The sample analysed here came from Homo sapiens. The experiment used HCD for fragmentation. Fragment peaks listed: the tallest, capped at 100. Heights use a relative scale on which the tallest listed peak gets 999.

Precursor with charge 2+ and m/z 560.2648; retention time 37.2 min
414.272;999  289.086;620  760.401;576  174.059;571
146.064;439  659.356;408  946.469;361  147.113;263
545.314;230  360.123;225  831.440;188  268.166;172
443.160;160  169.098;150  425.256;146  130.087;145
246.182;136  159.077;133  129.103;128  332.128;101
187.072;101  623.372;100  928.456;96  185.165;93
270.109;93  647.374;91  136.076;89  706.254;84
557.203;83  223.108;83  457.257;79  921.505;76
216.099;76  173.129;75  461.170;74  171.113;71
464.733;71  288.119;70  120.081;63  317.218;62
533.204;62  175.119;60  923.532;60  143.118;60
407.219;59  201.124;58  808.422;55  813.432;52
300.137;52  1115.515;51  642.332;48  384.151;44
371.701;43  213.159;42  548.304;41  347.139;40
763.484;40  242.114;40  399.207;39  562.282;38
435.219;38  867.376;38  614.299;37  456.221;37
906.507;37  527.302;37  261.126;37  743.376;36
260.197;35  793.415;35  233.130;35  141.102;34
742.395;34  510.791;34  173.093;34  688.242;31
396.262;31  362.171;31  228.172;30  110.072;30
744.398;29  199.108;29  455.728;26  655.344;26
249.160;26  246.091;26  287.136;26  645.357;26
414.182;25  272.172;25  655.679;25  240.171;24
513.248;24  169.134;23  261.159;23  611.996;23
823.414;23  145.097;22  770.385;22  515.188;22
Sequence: [Acetyl]-MDATNMPAVK
Reliability: 99%
Alternatives: none close
Modifications: acetylation on the N-terminus
Elemental formula: C46H78N12O16S2
Monoisotopic mass: 1118.5100 Da
Mass error: +4.5 ppm
Bonds covered: 9 of 9
Organism: Homo sapiens
Neutral mass: 1118.515 Da
Order not fixed by the main ion series: none
Interpreted peaks: 414.27 is y4+ | 289.09 is b2+ | 760.40 is y7+ | 174.06 is b1+ | 146.06 is a1+ | 659.36 is y6+ | 946.47 is y9+ | 147.11 is y1+ | 545.31 is y5+ | 360.12 is b3+ | 831.44 is y8+ | 268.17 is internal-PAV | 443.16 is b4-H2O+ | 169.10 is internal-PA | 130.09 is y1-NH3+ | 246.18 is y2+ | 159.08 is internal-DA-CO | 129.10 is y1-H2O+ | 332.13 is a3+ | 187.07 is internal-DA | 928.46 is y9-H2O+ | 270.11 is internal-DAT-H2O | 706.25 is b6+ | 557.20 is b5-H2O+ | 216.10 is internal-TN | 461.17 is b4+ | 171.11 is internal-AV | 464.73 is y9-H2O++ | 288.12 is internal-DAT | 317.22 is y3+ | 143.12 is internal-AV-CO | 407.22 is y8-H2O++ | 813.43 is y8-H2O+ | 300.14 is internal-MPA | 642.33 is y6-NH3+ | 371.70 is y7-H2O++ | 347.14 is internal-TNM | 399.21 is internal-MPAV | 743.38 is y7-NH3+ | 141.10 is internal-PA-CO | 742.40 is y7-H2O+ | 173.09 is internal-AT | 688.24 is b6-H2O+ | 396.26 is y4-H2O+ | 228.17 is y2-H2O+ | 246.09 is internal-NM | 287.14 is internal-ATN | 414.18 is internal-NMPA | 145.10 is internal-AT-CO